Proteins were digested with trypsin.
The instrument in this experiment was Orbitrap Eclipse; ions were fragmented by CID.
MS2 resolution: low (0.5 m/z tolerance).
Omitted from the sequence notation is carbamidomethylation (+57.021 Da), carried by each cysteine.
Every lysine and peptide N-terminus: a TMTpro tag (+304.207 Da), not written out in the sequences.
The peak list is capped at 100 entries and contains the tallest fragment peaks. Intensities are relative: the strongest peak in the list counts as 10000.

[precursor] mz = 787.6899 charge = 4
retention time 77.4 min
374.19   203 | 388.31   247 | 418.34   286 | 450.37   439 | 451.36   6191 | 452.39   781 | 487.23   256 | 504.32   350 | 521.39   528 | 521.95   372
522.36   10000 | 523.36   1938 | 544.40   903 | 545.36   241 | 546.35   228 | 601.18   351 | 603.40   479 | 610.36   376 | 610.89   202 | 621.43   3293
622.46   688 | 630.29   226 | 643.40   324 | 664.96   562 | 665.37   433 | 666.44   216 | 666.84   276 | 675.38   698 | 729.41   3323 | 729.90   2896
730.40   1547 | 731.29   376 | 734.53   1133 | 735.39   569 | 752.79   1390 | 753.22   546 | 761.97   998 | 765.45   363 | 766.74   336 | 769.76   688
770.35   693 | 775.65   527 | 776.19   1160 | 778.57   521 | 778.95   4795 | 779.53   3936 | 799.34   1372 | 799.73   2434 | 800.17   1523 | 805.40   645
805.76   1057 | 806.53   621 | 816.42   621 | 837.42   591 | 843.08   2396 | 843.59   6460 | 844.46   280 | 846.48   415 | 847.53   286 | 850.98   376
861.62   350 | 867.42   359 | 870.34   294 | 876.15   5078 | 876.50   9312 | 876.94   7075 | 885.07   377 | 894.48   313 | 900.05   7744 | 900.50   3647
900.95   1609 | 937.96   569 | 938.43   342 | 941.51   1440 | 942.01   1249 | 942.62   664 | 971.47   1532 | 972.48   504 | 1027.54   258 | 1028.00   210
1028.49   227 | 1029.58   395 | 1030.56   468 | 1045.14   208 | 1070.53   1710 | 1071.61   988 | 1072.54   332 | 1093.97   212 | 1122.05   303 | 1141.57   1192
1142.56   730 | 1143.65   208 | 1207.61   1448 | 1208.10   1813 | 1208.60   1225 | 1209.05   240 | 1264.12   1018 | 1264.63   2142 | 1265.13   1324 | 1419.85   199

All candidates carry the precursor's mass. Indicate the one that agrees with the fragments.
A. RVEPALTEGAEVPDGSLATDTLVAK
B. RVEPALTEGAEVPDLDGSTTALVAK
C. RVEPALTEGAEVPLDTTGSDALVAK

Result: B, RVEPALTEGAEVPDLDGSTTALVAK.

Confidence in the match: 0.99
Annotation: y1 451.36, y1 M+1 452.39, y2 522.36, y2 M+1 523.36, y3 621.43, y3 M+1 622.46, b11 2+ 729.41, y4 734.53, y4 M+1 735.39, b12 2+ 778.95, y5 805.76, b14-H2O 2+ 876.15, b14 2+ 885.07, b15 2+ 941.51, b17 2+ 1027.54, b21 2+ 1208.10, b22 2+ 1264.63